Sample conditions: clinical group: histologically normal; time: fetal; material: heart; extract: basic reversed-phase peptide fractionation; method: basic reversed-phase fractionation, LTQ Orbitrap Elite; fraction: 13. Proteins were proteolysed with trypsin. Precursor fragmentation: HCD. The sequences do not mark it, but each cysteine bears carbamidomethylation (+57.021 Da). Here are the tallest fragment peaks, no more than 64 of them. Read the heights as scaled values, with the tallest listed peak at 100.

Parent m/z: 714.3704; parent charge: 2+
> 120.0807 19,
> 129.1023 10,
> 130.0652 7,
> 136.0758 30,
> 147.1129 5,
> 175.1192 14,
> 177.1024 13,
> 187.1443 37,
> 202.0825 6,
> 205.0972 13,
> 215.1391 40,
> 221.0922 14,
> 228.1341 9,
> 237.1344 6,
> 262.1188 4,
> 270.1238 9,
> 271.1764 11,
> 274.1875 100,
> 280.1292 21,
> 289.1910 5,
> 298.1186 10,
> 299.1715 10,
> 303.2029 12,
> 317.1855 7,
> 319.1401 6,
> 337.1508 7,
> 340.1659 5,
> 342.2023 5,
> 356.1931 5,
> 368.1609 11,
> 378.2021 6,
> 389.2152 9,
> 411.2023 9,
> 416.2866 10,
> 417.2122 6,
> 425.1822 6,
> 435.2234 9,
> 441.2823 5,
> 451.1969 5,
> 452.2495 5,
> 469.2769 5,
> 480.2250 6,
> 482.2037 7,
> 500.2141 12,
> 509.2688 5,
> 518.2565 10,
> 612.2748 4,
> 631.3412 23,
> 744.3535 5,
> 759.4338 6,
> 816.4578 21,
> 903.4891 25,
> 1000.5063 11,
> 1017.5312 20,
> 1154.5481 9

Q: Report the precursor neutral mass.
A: The neutral mass is 1426.726 Da, from (m/z − 1.00728) × 2.

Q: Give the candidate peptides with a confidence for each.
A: [-17.0265]-QWLNSGKIEDVR
Probability: 99%

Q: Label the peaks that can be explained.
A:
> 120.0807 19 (?),
> 129.1023 10 (?),
> 130.0652 7 (?),
> 136.0758 30 (?),
> 147.1129 5 (?),
> 175.1192 14 (y1),
> 177.1024 13 (?),
> 187.1443 37 (?),
> 202.0825 6 (NS internal),
> 205.0972 13 (?),
> 215.1391 40 (?),
> 221.0922 14 (?),
> 228.1341 9 (LN internal),
> 237.1344 6 (?),
> 262.1188 4 (?),
> 270.1238 9 (a2),
> 271.1764 11 (?),
> 274.1875 100 (y2),
> 280.1292 21 (?),
> 289.1910 5 (?),
> 298.1186 10 (b2),
> 299.1715 10 (?),
> 303.2029 12 (?),
> 317.1855 7 (?),
> 319.1401 6 (?),
> 337.1508 7 (?),
> 340.1659 5 (?),
> 342.2023 5 (?),
> 356.1931 5 (?),
> 368.1609 11 (?),
> 378.2021 6 (?),
> 389.2152 9 (y3),
> 411.2023 9 (b3),
> 416.2866 10 (?),
> 417.2122 6 (?),
> 425.1822 6 (?),
> 435.2234 9 (?),
> 441.2823 5 (?),
> 451.1969 5 (?),
> 452.2495 5 (y8^2),
> 469.2769 5 (?),
> 480.2250 6 (?),
> 482.2037 7 (?),
> 500.2141 12 (?),
> 509.2688 5 (y9^2),
> 518.2565 10 (y4),
> 612.2748 4 (b5),
> 631.3412 23 (y5),
> 744.3535 5 (?),
> 759.4338 6 (y6),
> 816.4578 21 (y7),
> 903.4891 25 (y8),
> 1000.5063 11 (y9-NH3),
> 1017.5312 20 (y9),
> 1154.5481 9 (b10)

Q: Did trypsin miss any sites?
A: 1 left uncut: after K7.

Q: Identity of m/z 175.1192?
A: The peak at m/z 175.1192 comes from y1, that is, the last residue (R), charge 1+.